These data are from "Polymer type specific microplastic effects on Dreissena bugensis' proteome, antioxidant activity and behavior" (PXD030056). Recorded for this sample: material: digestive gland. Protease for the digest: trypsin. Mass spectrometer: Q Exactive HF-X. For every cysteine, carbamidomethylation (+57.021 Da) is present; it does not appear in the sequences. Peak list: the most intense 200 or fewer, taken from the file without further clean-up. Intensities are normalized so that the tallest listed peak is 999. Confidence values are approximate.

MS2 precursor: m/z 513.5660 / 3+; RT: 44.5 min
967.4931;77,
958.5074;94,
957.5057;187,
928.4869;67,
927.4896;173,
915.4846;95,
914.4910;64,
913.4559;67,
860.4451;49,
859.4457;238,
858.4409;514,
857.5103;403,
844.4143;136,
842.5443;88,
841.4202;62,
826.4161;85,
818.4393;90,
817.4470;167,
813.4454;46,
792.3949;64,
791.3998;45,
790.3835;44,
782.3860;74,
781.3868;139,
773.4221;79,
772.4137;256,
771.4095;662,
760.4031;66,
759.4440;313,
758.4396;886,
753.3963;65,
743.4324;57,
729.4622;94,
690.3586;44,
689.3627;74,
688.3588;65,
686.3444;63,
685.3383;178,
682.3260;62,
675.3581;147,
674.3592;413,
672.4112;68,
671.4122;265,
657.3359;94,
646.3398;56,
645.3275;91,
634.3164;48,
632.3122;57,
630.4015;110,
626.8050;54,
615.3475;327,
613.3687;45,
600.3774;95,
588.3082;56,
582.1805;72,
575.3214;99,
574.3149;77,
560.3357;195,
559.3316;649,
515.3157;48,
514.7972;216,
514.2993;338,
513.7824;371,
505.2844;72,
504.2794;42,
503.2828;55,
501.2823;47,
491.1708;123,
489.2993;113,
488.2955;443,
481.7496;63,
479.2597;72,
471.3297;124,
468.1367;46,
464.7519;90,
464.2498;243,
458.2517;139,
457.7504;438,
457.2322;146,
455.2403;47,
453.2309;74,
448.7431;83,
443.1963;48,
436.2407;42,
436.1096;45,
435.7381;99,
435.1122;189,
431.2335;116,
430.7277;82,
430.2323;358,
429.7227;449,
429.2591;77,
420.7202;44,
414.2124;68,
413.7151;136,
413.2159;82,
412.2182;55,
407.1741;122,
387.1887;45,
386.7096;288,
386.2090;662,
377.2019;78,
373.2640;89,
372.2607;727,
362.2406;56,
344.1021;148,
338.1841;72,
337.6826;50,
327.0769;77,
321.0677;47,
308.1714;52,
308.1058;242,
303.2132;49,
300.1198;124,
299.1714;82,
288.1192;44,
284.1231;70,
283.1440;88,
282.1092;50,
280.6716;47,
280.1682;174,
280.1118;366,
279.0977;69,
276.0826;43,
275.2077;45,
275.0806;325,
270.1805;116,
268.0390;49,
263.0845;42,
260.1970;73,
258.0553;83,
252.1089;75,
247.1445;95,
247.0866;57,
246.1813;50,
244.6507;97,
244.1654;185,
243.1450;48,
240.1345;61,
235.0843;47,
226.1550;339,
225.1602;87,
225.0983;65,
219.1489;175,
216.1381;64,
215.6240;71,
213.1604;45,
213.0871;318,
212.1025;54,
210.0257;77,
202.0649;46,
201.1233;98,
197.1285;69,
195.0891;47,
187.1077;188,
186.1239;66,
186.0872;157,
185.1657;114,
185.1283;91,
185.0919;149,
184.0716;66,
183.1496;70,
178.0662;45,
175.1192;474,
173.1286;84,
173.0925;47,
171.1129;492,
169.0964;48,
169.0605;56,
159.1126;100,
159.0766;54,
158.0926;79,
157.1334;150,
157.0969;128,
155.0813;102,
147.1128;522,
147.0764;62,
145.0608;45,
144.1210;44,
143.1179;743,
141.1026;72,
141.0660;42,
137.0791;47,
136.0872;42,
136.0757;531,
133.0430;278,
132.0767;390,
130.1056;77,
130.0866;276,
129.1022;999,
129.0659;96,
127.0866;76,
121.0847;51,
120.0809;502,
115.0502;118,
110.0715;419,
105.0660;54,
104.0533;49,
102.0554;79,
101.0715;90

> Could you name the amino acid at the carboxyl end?
R, that is, arginine.

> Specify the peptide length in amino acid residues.
The peptide is 14 residues long.

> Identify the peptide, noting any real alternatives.
1. NCCFVSPDAGGAKR (high, 99%)

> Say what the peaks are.
175.1192 -> y1; 303.2132 -> y2; 216.1381 -> y4(2+); 488.2955 -> y5; 244.6507 -> y5(2+); 559.3316 -> y6; 280.1682 -> y6(2+); 674.3592 -> y7; 337.6826 -> y7(2+); 771.4095 -> y8; 386.2090 -> y8(2+); 858.4409 -> y9; 429.7227 -> y9(2+); 957.5057 -> y10; 479.2597 -> y10(2+); 275.0806 -> b2; 435.1122 -> b3; 582.1805 -> b4; 158.0926 -> y1-NH3; 657.3359 -> y7-NH3; 753.3963 -> y8-H2O; 377.2019 -> y8-H2O(2+); 841.4202 -> y9-NH3; 420.7202 -> y9-H2O(2+); 258.0553 -> b2-NH3; 247.0866 -> a2; 186.0872 -> AGG internal; 282.1092 -> SPD-H2O internal; 284.1231 -> PDA internal; 300.1198 -> SPD internal; 407.1741 -> CFV internal; 468.1367 -> CCF internal; 120.0809 -> F immonium; 133.0430 -> C(cam) immonium; 121.0847 -> F immonium 13C; 276.0826 -> b2 13C; 280.6716 -> y6(2+) 13C; 386.7096 -> y8(2+) 13C; 489.2993 -> y5 13C; 560.3357 -> y6 13C; 675.3581 -> y7 13C; 772.4137 -> y8 13C; 773.4221 -> y8 13C2; 859.4457 -> y9 13C; 860.4451 -> y9 13C2; 958.5074 -> y10 13C